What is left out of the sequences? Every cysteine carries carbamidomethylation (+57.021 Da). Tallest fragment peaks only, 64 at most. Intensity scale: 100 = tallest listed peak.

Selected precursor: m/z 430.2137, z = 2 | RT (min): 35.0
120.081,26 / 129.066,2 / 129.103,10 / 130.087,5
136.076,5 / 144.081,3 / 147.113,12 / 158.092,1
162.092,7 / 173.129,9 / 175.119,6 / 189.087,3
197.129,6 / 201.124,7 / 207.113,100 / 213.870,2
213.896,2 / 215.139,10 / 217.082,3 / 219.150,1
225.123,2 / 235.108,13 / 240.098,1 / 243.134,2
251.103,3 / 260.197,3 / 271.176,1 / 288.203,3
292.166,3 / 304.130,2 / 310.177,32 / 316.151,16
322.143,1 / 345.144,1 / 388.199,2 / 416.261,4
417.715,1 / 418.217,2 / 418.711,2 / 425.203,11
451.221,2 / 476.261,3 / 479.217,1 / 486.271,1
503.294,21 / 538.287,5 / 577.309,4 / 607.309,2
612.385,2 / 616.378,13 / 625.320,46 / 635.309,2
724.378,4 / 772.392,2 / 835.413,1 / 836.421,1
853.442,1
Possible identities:
  SFSIDYK [confident]
PTMs: none; Formula: C40H58N8O13; Matched intensity: 71%; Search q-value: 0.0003; Protein: Beta-galactosidase-1-like protein precursor (glb1l, F1QXE8); Protein positions: 26-32; Species: Danio rerio; Precursor neutral mass: 858.413 Da; Stretches of unproven order: none
Interpreted peaks: F immonium 120.081; y1-H2O 129.103; y1-NH3 130.087; Y immonium 136.076; y1 147.113; int. SI-CO 173.129; int. SI 201.124; a2 207.113; b2 235.108; y2-H2O 292.166; b3-H2O 304.130; y2 310.177; int. SID 316.151; b3 322.143; y3 425.203; int. SIDY 479.217; y4 538.287; y5-H2O 607.309; y5 625.320; y6 772.392

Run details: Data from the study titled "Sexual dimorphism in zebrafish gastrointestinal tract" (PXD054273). Organism(s): Danio rerio. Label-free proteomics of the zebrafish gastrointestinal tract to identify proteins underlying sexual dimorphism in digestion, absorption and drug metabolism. Sample conditions: material: gastrointestinal tract. The proteins had been digested by trypsin. Measured on Q Exactive HF (HCD).